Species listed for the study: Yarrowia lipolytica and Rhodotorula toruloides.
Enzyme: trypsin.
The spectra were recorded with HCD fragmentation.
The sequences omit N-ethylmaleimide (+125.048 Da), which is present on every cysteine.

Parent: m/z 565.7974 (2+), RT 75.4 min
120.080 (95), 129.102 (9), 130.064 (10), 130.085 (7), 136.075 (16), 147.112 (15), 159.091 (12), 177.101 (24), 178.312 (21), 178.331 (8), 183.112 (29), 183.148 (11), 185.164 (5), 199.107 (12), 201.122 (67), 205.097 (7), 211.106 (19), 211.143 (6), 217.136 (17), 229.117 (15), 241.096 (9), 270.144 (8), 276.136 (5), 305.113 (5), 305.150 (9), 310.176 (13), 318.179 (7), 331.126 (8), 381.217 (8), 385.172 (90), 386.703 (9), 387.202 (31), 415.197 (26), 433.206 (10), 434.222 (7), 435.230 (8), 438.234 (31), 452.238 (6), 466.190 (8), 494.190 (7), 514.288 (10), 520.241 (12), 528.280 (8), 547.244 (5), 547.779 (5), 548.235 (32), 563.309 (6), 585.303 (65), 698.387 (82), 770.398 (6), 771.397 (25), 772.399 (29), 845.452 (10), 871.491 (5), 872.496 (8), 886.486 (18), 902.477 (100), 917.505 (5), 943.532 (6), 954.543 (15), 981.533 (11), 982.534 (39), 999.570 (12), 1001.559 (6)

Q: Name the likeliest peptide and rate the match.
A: EVGFLFGAYK
Confidence in the match: 99%

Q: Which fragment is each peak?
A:
ion	m/z
F immonium	120.080
y1-H2O	129.102
y1-NH3	130.085
Y immonium	136.075
y1	147.112
GF-CO internal	177.101
a2	201.122
GF internal	205.097
b2-H2O	211.106
b2	229.117
FGA internal	276.136
y2	310.176
GFL internal	318.179
y3	381.217
b4-H2O	415.197
b4	433.206
y4	438.234
b5-H2O	528.280
y5	585.303
y6	698.387
y7	845.452
y8	902.477
y9	1001.559

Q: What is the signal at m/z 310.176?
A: The peak at m/z 310.176 is the ion y2, which here means the last 2 residues (YK), charge 1+.

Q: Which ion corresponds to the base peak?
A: m/z 902.477 is due to y8, that is, the last 8 residues (GFLFGAYK), charge 1+.